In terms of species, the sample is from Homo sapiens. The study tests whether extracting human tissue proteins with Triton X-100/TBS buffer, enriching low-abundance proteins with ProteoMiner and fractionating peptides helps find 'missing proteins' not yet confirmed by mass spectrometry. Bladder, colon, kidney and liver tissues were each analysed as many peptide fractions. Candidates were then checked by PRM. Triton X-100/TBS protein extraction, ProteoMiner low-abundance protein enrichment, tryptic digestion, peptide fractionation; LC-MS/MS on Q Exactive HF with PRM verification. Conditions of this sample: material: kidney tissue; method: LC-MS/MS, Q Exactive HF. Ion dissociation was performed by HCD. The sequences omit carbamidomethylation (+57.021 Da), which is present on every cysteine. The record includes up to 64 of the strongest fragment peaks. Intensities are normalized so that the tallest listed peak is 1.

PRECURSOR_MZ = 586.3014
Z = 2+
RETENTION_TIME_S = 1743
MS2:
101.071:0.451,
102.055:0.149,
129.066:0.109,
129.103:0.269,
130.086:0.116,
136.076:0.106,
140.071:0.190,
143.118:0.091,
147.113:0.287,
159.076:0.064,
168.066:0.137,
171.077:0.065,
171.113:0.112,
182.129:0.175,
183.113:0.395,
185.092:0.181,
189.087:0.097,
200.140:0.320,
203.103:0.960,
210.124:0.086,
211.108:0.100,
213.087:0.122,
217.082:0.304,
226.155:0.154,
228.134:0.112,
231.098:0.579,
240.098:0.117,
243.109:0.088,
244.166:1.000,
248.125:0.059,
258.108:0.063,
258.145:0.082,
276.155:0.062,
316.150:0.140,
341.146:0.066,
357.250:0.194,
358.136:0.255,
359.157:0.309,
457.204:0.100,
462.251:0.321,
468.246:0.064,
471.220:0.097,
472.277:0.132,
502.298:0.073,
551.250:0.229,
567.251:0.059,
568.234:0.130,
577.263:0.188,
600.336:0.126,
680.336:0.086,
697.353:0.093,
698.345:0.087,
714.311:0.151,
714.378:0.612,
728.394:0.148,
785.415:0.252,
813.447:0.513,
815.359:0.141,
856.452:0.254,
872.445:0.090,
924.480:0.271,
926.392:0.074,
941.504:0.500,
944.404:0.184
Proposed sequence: TEQVNQDLPK, probability 0.99
Modifications: none
Calculated monoisotopic mass: 1170.5881 Da
Mass error: +0.2 ppm
Share of listed intensity explained: 65%
Taxon: Homo sapiens
Order not shown by the fragments: T1-E2
Annotated peaks: 147.11: y1; 244.17: y2; 357.25: y3; 472.28: y4; 600.34: y5; 714.38: y6; 813.45: y7; 941.50: y8; 231.10: b2; 359.16: b3; 815.36: b7; 129.10: y1-18; 130.09: y1-17; 226.16: y2-18; 697.35: y6-17; 924.48: y8-17; 462.25: y8-18^2; 213.09: b2-18; 341.15: b3-18; 203.10: a2; 200.14: int(QV-28); 228.13: int(QV); 240.10: int(EQ-18); 243.11: int(NQ); 258.11: int(EQ); 358.14: int(NQD); 457.20: int(VNQD); 471.22: int(EQVN); 101.07: imm Q; 102.06: imm E